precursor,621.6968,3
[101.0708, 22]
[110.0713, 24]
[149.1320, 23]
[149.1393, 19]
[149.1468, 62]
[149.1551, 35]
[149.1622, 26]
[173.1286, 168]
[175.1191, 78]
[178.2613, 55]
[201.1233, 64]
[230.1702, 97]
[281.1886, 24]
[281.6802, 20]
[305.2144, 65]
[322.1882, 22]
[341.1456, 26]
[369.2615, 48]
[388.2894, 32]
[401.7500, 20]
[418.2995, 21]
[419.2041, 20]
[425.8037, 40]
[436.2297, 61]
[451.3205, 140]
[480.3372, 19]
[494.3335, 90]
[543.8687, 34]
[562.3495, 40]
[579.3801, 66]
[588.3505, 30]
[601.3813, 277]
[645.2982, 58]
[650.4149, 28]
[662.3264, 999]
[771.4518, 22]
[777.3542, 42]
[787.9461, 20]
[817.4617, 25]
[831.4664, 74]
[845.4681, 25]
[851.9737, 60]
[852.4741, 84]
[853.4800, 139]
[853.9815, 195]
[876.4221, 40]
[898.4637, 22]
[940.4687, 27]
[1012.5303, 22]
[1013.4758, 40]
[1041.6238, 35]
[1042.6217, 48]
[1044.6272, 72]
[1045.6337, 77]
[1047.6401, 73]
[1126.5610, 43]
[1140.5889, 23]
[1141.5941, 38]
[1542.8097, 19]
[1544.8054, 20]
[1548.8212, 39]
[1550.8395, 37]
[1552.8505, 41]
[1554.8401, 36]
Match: (+304.21)-K(+304.21)LHVDPENFR
Match probability: 99%
Could also be: none
Formula: C72[13C]14H137N19[15N]4O22
Calculated mass: 1862.0660 Da
Error: +1.4 ppm
Share of listed intensity explained: 47%
Cleavages seen: 8 of 9
Neutral mass: 1862.069 Da
Specificity: one end was not made by the enzyme
Peaks accounted for: 662.33: y5 | 601.38: b5++ | 494.33: b3++ | 175.12: y1 | 305.21: whole tag | 436.23: y3 | 645.30: y5-NH3 | 369.26: b1++ | 1126.56: y9 | 777.35: y6 | 1013.48: y8 | 425.80: b2++ | 876.42: y7 | 543.87: b4++ | 341.15: int. PEN | 110.07: imm. H | 771.45: b8++ | 322.19: y2 | 419.20: y3-NH3

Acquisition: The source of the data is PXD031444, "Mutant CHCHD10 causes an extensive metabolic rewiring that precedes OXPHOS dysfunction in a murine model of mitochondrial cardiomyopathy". The sample was taken from Mus musculus. Recorded for this sample: material: heart. The proteins underwent trypsin digestion. These are HCD spectra acquired on Orbitrap Fusion Lumos.